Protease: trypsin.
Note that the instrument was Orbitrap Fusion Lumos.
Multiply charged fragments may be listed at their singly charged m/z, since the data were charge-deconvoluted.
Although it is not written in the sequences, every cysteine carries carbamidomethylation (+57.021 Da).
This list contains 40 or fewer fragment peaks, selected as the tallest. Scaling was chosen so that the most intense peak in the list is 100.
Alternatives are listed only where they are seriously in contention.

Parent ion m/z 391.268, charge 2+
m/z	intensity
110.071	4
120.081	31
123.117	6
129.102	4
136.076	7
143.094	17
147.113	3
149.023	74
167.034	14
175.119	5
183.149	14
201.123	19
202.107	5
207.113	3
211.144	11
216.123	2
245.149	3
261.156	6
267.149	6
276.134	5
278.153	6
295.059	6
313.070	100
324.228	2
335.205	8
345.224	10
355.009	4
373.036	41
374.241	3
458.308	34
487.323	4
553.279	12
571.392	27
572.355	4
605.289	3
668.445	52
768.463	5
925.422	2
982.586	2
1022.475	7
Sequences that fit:
#1 IPLIIGR	fairly high, 95%
Calculated mass: 780.5222 Da; Bonds covered: 5 of 6; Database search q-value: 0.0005; Residues the ladder does not order: I5-G6
What each peak is: {"y_1": 175.119, "y_3": 345.224, "y_4": 458.308, "y_5": 571.392, "y_6": 668.445, "b_2": 211.144, "b_3": 324.228, "a_2": 183.149}